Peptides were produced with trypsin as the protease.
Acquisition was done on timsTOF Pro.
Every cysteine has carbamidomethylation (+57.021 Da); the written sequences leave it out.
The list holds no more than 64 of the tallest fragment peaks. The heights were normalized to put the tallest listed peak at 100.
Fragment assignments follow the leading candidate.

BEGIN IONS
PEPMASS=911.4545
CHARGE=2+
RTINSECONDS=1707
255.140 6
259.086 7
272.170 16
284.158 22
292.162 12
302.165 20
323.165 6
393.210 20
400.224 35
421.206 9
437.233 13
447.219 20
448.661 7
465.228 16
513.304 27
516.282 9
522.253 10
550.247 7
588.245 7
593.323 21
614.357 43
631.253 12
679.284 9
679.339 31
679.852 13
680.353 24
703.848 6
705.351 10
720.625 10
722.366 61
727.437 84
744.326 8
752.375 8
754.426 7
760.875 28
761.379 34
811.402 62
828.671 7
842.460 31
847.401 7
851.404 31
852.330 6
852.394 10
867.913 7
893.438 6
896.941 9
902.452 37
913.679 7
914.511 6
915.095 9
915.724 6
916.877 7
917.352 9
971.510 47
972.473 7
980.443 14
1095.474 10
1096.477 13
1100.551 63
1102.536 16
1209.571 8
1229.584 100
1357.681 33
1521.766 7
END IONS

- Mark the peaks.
  272.170 y2; 400.224 y3; 513.304 y4; 614.357 y5; 727.437 y6; 842.460 y7; 971.510 y8; 1100.551 y9; 1229.584 y10; 1357.681 y11; 679.339 y11(2+); 760.875 y12(2+); 811.402 y13(2+); 302.165 b3; 465.228 b4; 593.323 b5; 722.366 b6; 851.404 b7; 980.443 b8; 1095.474 b9; 255.140 y2-NH3; 752.375 y12-NH3(2+); 284.158 b3-H2O; 447.219 b4-H2O; 437.233 a4; 902.452 p-H2O(2+); 292.162 int. YK; 393.210 int. TYK; 421.206 int. YKE; 522.253 int. TYKE; 550.247 int. YKEE; 761.379 y12(2+) M+1; 1096.477 b9 M+1

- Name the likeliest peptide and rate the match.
  SITYKEEEDLTLQPR - secure

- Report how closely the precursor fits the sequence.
  The deviation from the calculated m/z of 911.4651 is -11.6 ppm.